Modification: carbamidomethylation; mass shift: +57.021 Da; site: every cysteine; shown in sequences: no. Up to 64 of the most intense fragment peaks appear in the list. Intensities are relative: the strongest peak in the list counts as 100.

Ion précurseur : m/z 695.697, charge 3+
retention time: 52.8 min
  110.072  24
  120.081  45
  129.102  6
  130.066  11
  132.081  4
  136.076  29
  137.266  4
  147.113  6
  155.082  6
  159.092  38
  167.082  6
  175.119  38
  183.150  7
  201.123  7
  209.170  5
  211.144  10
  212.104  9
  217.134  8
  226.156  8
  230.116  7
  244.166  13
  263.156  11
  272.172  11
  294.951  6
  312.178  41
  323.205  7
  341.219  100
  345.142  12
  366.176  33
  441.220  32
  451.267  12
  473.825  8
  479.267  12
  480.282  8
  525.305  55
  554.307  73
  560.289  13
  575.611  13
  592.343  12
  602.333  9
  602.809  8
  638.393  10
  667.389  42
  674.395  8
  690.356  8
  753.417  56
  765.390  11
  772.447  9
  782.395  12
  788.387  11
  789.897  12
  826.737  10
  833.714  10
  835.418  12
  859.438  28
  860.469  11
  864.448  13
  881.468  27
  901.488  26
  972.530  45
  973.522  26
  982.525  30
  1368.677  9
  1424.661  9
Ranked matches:
1) LPIWYVEAMTQDLPSPPK (prob. 99%)
Chemical formula: C98H149N21O27S | Calculated mass: 2084.0652 Da | Matched intensity: 46% | Bonds covered: 13 of 17 | From protein: Decapping and exoribonuclease protein (DXO, O77932) | Location: 374-391 | Neutral mass: 2084.069 Da
Marked peaks:
y1-H2O 129.10
immonium Y 136.08
y1 147.11
immonium W 159.09
a2 183.15
b2 211.14
internal TQ-H2O 212.10
y2-H2O 226.16
internal TQ 230.12
y2 244.17
y5²⁺ 263.16
y3 341.22
internal TQD 345.14
y5 525.31
internal PIWY 560.29
y6 638.39
y7 753.42
b6 772.45
y14²⁺ 788.39
y8-NH3 864.45
y8 881.47
b7 901.49
b8 972.53
y9 982.53

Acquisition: Sample source (organism): Homo sapiens. These are HCD spectra.